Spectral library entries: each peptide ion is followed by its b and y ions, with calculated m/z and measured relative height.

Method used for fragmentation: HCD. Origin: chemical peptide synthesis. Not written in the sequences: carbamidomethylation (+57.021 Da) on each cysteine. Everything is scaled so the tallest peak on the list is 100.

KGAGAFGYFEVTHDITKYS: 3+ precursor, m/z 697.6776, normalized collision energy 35
740.846 100.0 [b14²⁺]
752.373 57.7 [b8]
269.113 53.8 [y2]
1028.484 35.6 [b10]
589.309 29.4 [b7]
899.441 25.3 [b9]
385.219 20.0 [b5]
532.275 17.0 [y9²⁺]
532.288 17.0 [b6]
397.208 16.1 [y3]
1228.600 14.7 [b12]
1127.552 14.0 [b11]
797.388 12.5 [b15²⁺]
863.426 11.4 [y7]
847.912 11.1 [b16²⁺]
964.473 10.3 [y8]
432.217 10.1 [y7²⁺]
186.124 9.5 [b2]
257.161 8.7 [b3]
498.256 7.0 [y4]
482.740 6.9 [y8²⁺]
106.050 6.5 [y1]
683.333 6.4 [b13²⁺]
614.803 5.7 [b12²⁺]
726.367 5.3 [y6]
314.182 4.9 [b4]
911.960 4.3 [b17²⁺]
1063.542 3.8 [y9]
514.745 3.6 [b10²⁺]
611.340 3.1 [y5]

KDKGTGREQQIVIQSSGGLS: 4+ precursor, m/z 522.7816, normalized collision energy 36
670.868 100.0 [b12²⁺]
106.050 59.6 [y1]
621.333 54.3 [b11²⁺]
727.410 50.2 [b13²⁺]
564.791 43.3 [b10²⁺]
791.439 21.9 [b14²⁺]
447.581 14.4 [b12³⁺]
376.863 10.7 [b10³⁺]
414.558 10.0 [b11³⁺]
935.492 9.1 [b18²⁺]
219.134 8.7 [y2]
485.276 7.4 [b13³⁺]
527.962 5.5 [b14³⁺]
834.955 4.9 [b15²⁺]
244.129 4.8 [b2]
556.972 4.3 [b15³⁺]
604.990 3.5 [b17³⁺]
500.762 3.1 [b9²⁺]
623.997 3.1 [b18³⁺]
333.177 2.7 [y4]
372.224 2.2 [b3]
420.209 1.3 [y5]
507.241 1.2 [y6]

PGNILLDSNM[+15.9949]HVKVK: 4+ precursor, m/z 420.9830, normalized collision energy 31
382.208 100.0 [b4]
269.124 92.2 [b3]
537.274 46.7 [y9²⁺]
593.816 39.1 [y10²⁺]
479.761 31.8 [y8²⁺]
147.113 29.2 [y1]
495.293 21.3 [b5]
246.181 17.4 [y2]
155.081 15.3 [b2]
374.276 14.9 [y3]
610.404 10.1 [y5]
473.345 9.3 [y4]
958.514 4.9 [y8]
436.245 4.5 [y7²⁺]
512.273 2.8 [b14³⁺]
757.439 2.6 [y6]
379.223 2.4 [y6²⁺]
1073.541 2.0 [y9]
871.482 1.7 [y7]
320.176 1.6 [y8³⁺]
396.213 0.7 [y10³⁺]

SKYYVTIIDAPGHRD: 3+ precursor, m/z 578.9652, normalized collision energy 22
760.381 100.0 [y13²⁺]
581.279 75.6 [y5]
134.045 45.1 [y1]
216.134 45.0 [b2]
291.143 40.7 [y5²⁺]
326.662 39.1 [y6²⁺]
542.290 36.7 [b9²⁺]
767.343 30.9 [y7]
678.849 30.1 [y12²⁺]
855.461 28.4 [b7]
547.783 25.1 [y10²⁺]
440.717 18.5 [y8²⁺]
1083.572 16.7 [b9]
742.377 15.9 [b6]
641.329 14.4 [b5]
597.317 14.3 [y11²⁺]
880.427 13.6 [y8]
652.316 10.6 [y6]
577.808 10.4 [b10²⁺]
384.175 10.0 [y7²⁺]
484.776 9.8 [b8²⁺]
497.259 9.5 [y9²⁺]

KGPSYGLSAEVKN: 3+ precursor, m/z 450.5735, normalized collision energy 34
261.156 100.0 [y2]
590.293 99.6 [b6]
360.224 57.3 [y3]
131.081 51.7 [y2²⁺]
489.267 43.1 [y4]
703.377 37.3 [b7]
647.336 34.7 [y6]
560.304 31.2 [y5]
133.061 25.9 [y1]
370.208 16.9 [b4]
352.192 16.6 [b7²⁺]
533.272 15.3 [b5]
790.409 10.1 [b8]
280.656 5.8 [y5²⁺]
295.650 5.5 [b6²⁺]
186.124 5.2 [b2]
395.708 4.7 [b8²⁺]
324.172 4.3 [y6²⁺]
534.272 3.9 [y10²⁺]
861.446 3.8 [b9]
545.282 2.8 [b11²⁺]
283.176 2.1 [b3]
990.489 2.1 [b10]
409.224 1.9 [y8²⁺]
760.420 1.7 [y7]
817.441 1.5 [y8]
431.227 1.3 [b9²⁺]
180.616 0.7 [y3²⁺]
1089.557 0.7 [b11]
611.309 0.5 [y12²⁺]
609.330 0.5 [b12²⁺]
380.714 0.5 [y7²⁺]
267.140 0.4 [b5²⁺]

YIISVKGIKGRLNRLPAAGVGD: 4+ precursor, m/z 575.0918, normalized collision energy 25
674.404 100.0 [y20³⁺]
703.100 32.3 [b20³⁺]
722.107 19.4 [b21³⁺]
191.066 16.5 [y2]
636.709 13.7 [y19³⁺]
134.045 12.5 [y1]
277.155 12.3 [b2]
712.099 10.2 [y21³⁺]
670.077 10.0 [b19³⁺]
797.463 2.3 [y16²⁺]
607.699 1.8 [y18³⁺]
651.070 1.3 [b18³⁺]
1004.613 1.2 [b19²⁺]
608.382 0.7 [b11²⁺]
861.510 0.7 [y17²⁺]
648.363 0.7 [y13²⁺]
390.239 0.7 [b3]
290.135 0.6 [y3]
954.560 0.5 [y19²⁺]
477.271 0.3 [b4]
911.044 0.2 [y18²⁺]
531.978 0.2 [y16³⁺]
586.283 0.2 [y7]
576.339 0.2 [b5]
418.193 0.1 [y5]

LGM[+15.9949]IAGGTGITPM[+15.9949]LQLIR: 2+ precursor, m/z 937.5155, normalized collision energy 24
1372.762 100.0 [y13]
886.518 95.4 [y7]
987.566 89.0 [y8]
1157.671 61.4 [y10]
1443.799 47.9 [y14]
318.148 47.3 [b3]
502.269 47.3 [b5]
1315.740 26.7 [y12]
1258.719 25.6 [y11]
431.232 23.0 [b4]
988.513 19.5 [b11]
717.360 18.8 [b8]
175.119 18.7 [y1]
1100.650 18.0 [y9]
887.466 17.5 [b10]
774.381 14.1 [b9]
559.291 13.6 [b6]
401.287 11.6 [y3]
616.312 11.2 [b7]
288.203 10.3 [y2]
529.346 9.0 [y4]
1556.883 8.4 [y15]
852.463 7.3 [y16²⁺]
778.945 7.0 [y15²⁺]
642.430 5.2 [y5]
1699.912 4.6 [b17]
880.974 4.0 [y17²⁺]
722.403 3.6 [y14²⁺]
1473.744 2.9 [b15]
1345.685 2.2 [b14]
1586.828 2.1 [b16]
1232.601 2.0 [b13]
789.465 1.6 [y6]
171.113 1.1 [b2]

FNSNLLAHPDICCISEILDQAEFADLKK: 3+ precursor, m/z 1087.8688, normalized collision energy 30
1164.589 100.0 [y10]
1277.674 93.8 [y11]
921.504 64.8 [y8]
262.119 64.7 [b2]
721.424 54.7 [y6]
897.458 53.9 [b8]
388.292 51.2 [y3]
1049.563 42.7 [y9]
576.278 37.4 [b5]
850.467 36.2 [y7]
1222.621 35.5 [b11]
1606.832 35.1 [y14]
574.356 31.6 [y5]
1390.758 28.9 [y12]
147.113 27.5 [y1]
1382.652 26.1 [b12]
275.208 24.0 [y2]
349.151 21.9 [b3]
503.319 21.3 [y4]
1519.800 21.2 [y13]
1542.683 20.3 [b13]
871.903 19.5 [b15²⁺]
463.194 18.6 [b4]
691.830 18.6 [b12²⁺]
771.845 17.0 [b13²⁺]
689.362 16.4 [b6]
1344.625 16.3 [b23²⁺]
1134.548 13.6 [y19²⁺]

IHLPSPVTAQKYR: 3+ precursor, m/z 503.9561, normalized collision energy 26
573.817 100.0 [y10²⁺]
630.359 82.8 [y11²⁺]
251.150 64.7 [b2]
364.234 42.9 [b3]
481.775 32.8 [y8²⁺]
766.421 12.0 [y6]
525.291 11.2 [y9²⁺]
548.319 7.1 [b5]
594.336 6.8 [y4]
383.714 6.8 [y6²⁺]
323.190 6.7 [b6²⁺]
665.373 6.1 [y5]
962.542 5.2 [y8]
338.182 2.9 [y2]
333.190 2.9 [y5²⁺]
744.440 2.7 [b7]
423.248 2.7 [b8²⁺]
1049.574 2.4 [y9]
175.119 2.1 [y1]
698.888 1.8 [y12²⁺]
865.489 1.4 [y7]
372.724 1.2 [b7²⁺]
1146.627 0.8 [y10]
845.488 0.6 [b8]
297.672 0.5 [y4²⁺]
1044.584 0.4 [b10]
916.525 0.4 [b9]
433.248 0.4 [y7²⁺]
645.372 0.2 [b6]
233.642 0.2 [y3²⁺]
458.766 0.2 [b9²⁺]
274.663 0.2 [b5²⁺]

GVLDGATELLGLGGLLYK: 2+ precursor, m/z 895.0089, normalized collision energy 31
820.493 100.0 [y8]
310.176 72.5 [y2]
650.387 53.7 [y6]
933.577 51.5 [y9]
147.113 42.4 [y1]
1046.661 36.6 [y10]
1276.751 36.3 [y12]
423.260 30.2 [y3]
270.181 24.4 [b3]
1175.703 23.6 [y11]
1519.837 23.0 [y15]
1404.810 19.9 [y14]
593.366 17.6 [y5]
763.471 17.2 [y7]
816.964 16.4 [y16²⁺]
385.208 13.0 [b4]
856.441 12.0 [b9]
1347.788 11.3 [y13]
674.398 10.1 [y13²⁺]
1479.842 7.8 [b16]
969.525 7.7 [b10]
1366.758 7.4 [b15]
157.097 6.3 [b2]

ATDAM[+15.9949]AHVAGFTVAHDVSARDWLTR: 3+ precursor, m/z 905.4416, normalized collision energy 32
951.484 100.0 [y17²⁺]
1069.548 61.2 [y19²⁺]
1001.019 58.0 [y18²⁺]
915.966 45.1 [y16²⁺]
1105.067 33.0 [y20²⁺]
575.330 25.5 [y4]
552.301 24.8 [y9²⁺]
175.119 18.5 [y1]
359.156 10.2 [b4]
714.288 10.2 [b7]
288.119 9.8 [b3]
813.356 9.6 [b8]
813.921 7.8 [y14²⁺]
1103.596 6.9 [y9]
1218.623 6.4 [y10]
887.455 6.1 [y15²⁺]
678.344 5.9 [y11²⁺]
763.397 5.1 [y13²⁺]
173.092 3.3 [b2]

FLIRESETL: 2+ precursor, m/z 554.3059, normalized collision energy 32
847.452 100.0 [y7]
875.462 91.8 [b7]
132.102 50.1 [y1]
976.510 33.4 [b8]
261.160 22.1 [b2]
734.368 16.1 [y6]
746.420 15.1 [b6]
960.536 14.2 [y8]
530.345 9.4 [b4]
373.713 5.8 [b6²⁺]
659.388 5.1 [b5]
438.235 3.0 [b7²⁺]

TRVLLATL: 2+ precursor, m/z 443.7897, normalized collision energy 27
654.430 100.0 [b6]
755.477 67.3 [b7]
132.102 50.9 [y1]
233.150 48.6 [y2]
583.393 45.1 [b5]
470.309 14.6 [b4]
378.242 8.6 [b7²⁺]
327.719 3.4 [b6²⁺]
304.187 3.2 [y3]
258.156 1.9 [b2]
357.224 1.4 [b3]
292.200 1.3 [b5²⁺]
417.271 0.7 [y4]
235.658 0.4 [b4²⁺]

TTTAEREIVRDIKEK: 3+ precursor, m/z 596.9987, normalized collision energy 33
757.420 100.0 [b13²⁺]
821.942 81.7 [b14²⁺]
636.831 73.4 [b11²⁺]
147.113 63.6 [y1]
793.947 61.2 [y13²⁺]
203.103 24.2 [b2]
276.155 23.5 [y2]
579.317 21.6 [b10²⁺]
844.471 20.4 [y14²⁺]
743.423 12.6 [y12²⁺]
517.334 12.4 [y4]
643.383 10.9 [y10²⁺]
500.811 9.3 [y8²⁺]
693.373 9.3 [b12²⁺]
789.374 7.3 [b7]
404.250 5.6 [y3]
707.904 3.8 [y11²⁺]
632.361 3.3 [y5]
1001.526 1.8 [b9]
660.331 1.8 [b6]